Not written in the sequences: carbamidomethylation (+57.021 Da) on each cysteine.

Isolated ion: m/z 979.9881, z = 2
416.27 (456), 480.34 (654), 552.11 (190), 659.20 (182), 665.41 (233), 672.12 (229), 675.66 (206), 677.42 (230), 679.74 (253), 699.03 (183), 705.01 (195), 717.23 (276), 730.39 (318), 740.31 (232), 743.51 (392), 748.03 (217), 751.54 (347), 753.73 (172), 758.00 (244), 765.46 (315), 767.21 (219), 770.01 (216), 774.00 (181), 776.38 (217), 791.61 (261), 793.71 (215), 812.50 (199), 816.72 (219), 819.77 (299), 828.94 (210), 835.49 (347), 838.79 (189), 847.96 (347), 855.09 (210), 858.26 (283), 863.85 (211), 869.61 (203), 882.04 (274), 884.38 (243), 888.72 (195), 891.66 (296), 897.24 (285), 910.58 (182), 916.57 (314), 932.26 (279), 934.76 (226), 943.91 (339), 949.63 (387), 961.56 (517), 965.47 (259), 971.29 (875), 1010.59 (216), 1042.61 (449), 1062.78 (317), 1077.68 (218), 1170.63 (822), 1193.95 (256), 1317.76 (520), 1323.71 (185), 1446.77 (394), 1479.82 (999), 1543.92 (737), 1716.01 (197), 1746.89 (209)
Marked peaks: y4 = 480.34, y7 = 765.46, y9 = 949.63, y10 = 1062.78, y12 = 1323.71, y14 = 1543.92, y16 = 1716.01, b4 = 416.27, b9 = 1010.59, b14 = 1479.82, p-H2O²⁺ = 971.29
Assignment: SRGDGYNFLLALGDSFAR (fairly confident, 90%)
PTMs: none
Explained intensity: 27%
Cleavages seen: 7 of 17
Observed mass: 1957.962 Da

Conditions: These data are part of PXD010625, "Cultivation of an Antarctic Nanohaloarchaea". Recorded for this sample: run type: fraction series; organism: Candidatus Nanohaloarchaeum antarcticus with Halorubrum lacusprofundi (enrichment co-culture); material: cells (whole cell protein extract); extract: SDS-PAGE gel slice, in-gel trypsin digest; fraction: gel slice 95-175 kDa. Proteins were cut into peptides with trypsin. The mass spectrometer was Orbitrap Fusion Lumos. Low-resolution MS/MS; allow 0.5 m/z on fragment masses.